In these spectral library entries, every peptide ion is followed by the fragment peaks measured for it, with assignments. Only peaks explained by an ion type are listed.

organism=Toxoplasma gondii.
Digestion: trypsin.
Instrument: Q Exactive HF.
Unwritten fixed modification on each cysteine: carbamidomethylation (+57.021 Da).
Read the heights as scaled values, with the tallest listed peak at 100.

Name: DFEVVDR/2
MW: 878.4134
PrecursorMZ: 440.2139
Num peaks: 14
72.081 31 imm. V
84.045 4 imm. E-H2O
102.055 9 imm. E
120.081 28 imm. F
175.119 31 y1
235.107 100 a2
245.093 5 b2-H2O
263.102 18 b2
290.145 9 y2
389.215 25 y3
392.145 6 b3
488.280 37 y4
599.313 10 y5-H2O
617.326 39 y5
Probability correct: 99%